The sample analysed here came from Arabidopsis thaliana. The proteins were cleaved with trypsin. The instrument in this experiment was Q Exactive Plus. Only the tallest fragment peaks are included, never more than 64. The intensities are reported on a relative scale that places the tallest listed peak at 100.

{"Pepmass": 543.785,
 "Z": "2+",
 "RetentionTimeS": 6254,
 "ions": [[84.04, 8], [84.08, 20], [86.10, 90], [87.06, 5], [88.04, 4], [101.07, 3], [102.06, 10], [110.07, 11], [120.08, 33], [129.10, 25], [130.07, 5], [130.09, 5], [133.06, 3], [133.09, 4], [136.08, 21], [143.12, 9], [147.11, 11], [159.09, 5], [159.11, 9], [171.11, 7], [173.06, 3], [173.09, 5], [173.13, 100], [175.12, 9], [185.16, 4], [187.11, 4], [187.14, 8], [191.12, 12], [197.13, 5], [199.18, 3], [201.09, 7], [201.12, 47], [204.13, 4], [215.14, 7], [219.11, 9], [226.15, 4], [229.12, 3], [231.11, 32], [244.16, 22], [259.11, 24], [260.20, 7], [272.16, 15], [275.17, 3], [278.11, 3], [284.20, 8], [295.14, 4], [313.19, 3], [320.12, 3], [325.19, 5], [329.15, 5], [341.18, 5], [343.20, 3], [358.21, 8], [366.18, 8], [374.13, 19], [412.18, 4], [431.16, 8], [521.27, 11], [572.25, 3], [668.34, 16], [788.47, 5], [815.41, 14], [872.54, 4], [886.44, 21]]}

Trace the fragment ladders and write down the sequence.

The neutral mass calculated from the precursor m/z 543.785 and charge 2+ is 1085.555 Da.

y ladder, starting at 19.018 for water plus a proton, read from the C-terminus:
y1 147.11: +128.09 = K
y2 244.16: +97.05 = P
y3 358.21: +114.05 = N
y4 521.27: +163.06 = Y
y5 668.34: +147.07 = F
y6 815.41: +147.07 = F
y7 886.44: +71.03 = A
End of the y ladder to MH+: 200.12 = a gap that may be L/I + S, or T + V (this step gives no order)

b series, N-terminal residue first, counted from a proton (1.007):
b2 201.12: +200.11 = a gap that may be L/I + S, or T + V (this step gives no order)
b3 272.16: +71.04 = A

Sequence with mass gaps: <200.11>AFFYNPK.

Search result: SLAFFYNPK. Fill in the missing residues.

SL weighs 200.116, for the gap of 200.11.
Total: 1085.555 Da calculated, 1085.555 Da from the precursor.

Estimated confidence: 99%
Annotation: {"y1": 147.11, "y2": 244.16, "y3": 358.21, "y4": 521.27, "y5": 668.34, "y6": 815.41, "y7": 886.44, "b2": 201.12, "b3": 272.16, "y1-18": 129.10, "y1-17": 130.09, "y2-18": 226.15, "y3-17": 341.18, "a2": 173.13, "int. AF-28": 191.12, "int. AF": 219.11, "int. YN": 278.11, "int. FF": 295.14, "int. AFF": 366.18, "int. FFYN": 572.25, "immonium K-17": 84.08, "immonium L/I": 86.10, "immonium N": 87.06, "immonium F": 120.08, "immonium Y": 136.08}